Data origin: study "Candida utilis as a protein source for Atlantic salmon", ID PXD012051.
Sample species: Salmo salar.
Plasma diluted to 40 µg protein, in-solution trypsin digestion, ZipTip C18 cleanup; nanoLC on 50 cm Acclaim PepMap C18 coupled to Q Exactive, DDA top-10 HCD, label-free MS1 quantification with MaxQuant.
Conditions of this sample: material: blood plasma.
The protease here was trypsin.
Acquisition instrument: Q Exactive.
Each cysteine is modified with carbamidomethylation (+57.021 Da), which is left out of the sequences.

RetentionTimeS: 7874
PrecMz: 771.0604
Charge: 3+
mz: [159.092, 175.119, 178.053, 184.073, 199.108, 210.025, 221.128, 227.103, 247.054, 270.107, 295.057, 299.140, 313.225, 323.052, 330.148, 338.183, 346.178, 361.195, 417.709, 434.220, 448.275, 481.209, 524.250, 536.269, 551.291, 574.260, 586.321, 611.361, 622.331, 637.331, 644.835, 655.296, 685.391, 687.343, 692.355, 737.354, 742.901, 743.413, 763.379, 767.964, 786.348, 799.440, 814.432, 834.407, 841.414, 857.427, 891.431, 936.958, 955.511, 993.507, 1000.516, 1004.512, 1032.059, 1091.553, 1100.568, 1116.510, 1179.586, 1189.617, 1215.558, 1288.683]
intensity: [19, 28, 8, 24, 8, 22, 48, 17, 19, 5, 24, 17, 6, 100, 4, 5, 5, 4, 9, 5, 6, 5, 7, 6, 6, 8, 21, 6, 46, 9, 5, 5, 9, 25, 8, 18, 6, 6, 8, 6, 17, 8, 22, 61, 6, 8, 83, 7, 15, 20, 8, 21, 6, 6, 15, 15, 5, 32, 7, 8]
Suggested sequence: TFPLIFDVEASSLGPDANVYR 0.99
Modifications: none
Calculated mass: 2310.1532 Da
Explained intensity: 39%
Backbone bonds with an ion: 10 of 20
Organism: Salmo salar
Measured neutral mass: 2310.159 Da
Residues the ladder does not order: T1-P3, L4-S11, N18-V19
Annotated peaks: [(175.119, "y1"), (338.183, "y2"), (551.291, "y4"), (622.331, "y5"), (737.354, "y6"), (834.407, "y7"), (417.709, "y7 2+"), (891.431, "y8"), (1004.512, "y9"), (1091.553, "y10"), (346.178, "b3"), (221.128, "a2"), (270.107, "internal GPD"), (586.321, "internal PLIFD"), (685.391, "internal PLIFDV")]